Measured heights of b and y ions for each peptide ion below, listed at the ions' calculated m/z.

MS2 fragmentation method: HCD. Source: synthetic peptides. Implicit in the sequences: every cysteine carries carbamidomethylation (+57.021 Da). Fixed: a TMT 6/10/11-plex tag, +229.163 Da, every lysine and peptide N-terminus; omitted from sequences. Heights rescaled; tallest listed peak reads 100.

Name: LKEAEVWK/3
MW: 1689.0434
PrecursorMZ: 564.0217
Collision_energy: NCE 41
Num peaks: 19
343.254 21 b1+
350.760 9 b2++
376.276 56 y1+
415.281 40 b3++
450.800 26 b4++
515.321 100 b5++
562.355 71 y2+
564.855 35 b6++
657.895 6 b7++
661.423 31 y3+
674.405 23 y7++
700.512 3 b2+
790.466 17 y4+
829.555 10 b3+
861.503 23 y5+
900.592 13 b4+
990.546 15 y6+
1029.635 32 b5+
1128.703 13 b6+

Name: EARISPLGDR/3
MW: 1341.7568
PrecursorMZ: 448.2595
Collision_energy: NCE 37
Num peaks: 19
175.119 100 y1+
279.156 19 y5++
290.146 2 y2+
293.679 46 b3++
322.672 3 y6++
347.167 23 y3+
350.221 4 b4++
359.213 25 b1+
393.737 26 b5++
430.250 18 b2+
457.264 2 y8++
460.251 25 y4+
492.783 50 y9++
498.806 12 b7++
527.316 18 b8++
557.304 70 y5+
584.830 64 b9++
644.336 33 y6+
757.420 21 y7+

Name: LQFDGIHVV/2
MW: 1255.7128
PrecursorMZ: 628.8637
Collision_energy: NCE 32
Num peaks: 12
217.155 3 y2+
343.254 2 b1+
354.214 13 y3+
471.313 2 b2+
520.790 100 b7++
524.319 3 y5+
570.324 21 b8++
618.381 1 b3+
733.408 12 b4+
790.430 15 b5+
903.514 52 b6+
1040.573 2 b7+

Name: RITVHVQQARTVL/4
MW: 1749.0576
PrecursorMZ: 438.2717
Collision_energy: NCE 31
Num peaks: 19
132.102 10 y1+
279.515 6 b5+++
350.239 5 b4++
355.224 12 b7+++
397.910 3 b8+++
408.240 1 y7++
418.769 100 b5++
468.303 22 b6++
473.623 6 b10+++
488.319 3 y4+
507.305 11 b11+++
532.332 9 b7++
540.328 12 b12+++
559.356 13 y5+
596.362 1 b8++
687.415 25 y6+
699.471 4 b4+
815.473 9 y7+
836.530 1 b5+

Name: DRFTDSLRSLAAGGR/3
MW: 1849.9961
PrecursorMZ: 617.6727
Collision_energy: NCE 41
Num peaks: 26
175.119 94 y1+
232.140 4 y2+
251.153 8 b2++
289.162 7 y3+
316.180 2 y7++
345.197 25 b1+
360.199 21 y4+
394.230 6 y8++
431.236 31 y5+
432.724 29 b5++
450.772 5 y9++
476.240 6 b6++
494.288 100 y10++
501.298 6 b2+
532.782 4 b7++
544.320 20 y6+
551.802 3 y11++
602.326 21 y12++
610.833 7 b8++
631.352 56 y7+
675.860 10 y13++
746.409 3 b11++
749.414 4 b4+
810.439 4 b13++
838.950 8 b14++
864.441 23 b5+